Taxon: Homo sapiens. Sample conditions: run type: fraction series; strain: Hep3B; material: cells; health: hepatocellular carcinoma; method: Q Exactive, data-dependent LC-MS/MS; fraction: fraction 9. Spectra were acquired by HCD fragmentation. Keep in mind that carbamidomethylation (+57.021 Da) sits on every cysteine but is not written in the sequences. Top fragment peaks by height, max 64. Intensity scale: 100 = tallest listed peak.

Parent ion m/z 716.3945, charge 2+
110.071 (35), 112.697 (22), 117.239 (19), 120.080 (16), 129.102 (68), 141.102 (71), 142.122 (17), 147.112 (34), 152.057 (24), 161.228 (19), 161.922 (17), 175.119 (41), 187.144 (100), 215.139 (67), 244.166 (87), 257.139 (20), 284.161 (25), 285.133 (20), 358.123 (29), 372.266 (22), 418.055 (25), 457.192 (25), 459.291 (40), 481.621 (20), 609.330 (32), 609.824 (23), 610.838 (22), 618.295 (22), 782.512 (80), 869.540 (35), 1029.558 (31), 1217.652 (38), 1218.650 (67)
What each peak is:
  129.102 y1-H2O+
  147.112 y1+
  187.144 a2+
  215.139 b2+
  244.166 y2+
  284.161 b3-H2O+
  459.291 y4+
  609.330 y11++
  782.512 y7+
  869.540 y8+
  1217.652 y11+
Best candidate: LTSTCSPIISKPK [confident, 99%]
Formula: C62H110N16O20S
Theoretical neutral mass: 1430.7803 Da
Precursor mass error: -4.1 ppm
Matched intensity: 50%
Source protein: Heat shock 70 kDa protein 4 (HSPA4, P34932)
Location: 775-787
Species: Homo sapiens
Observed mass: 1430.774 Da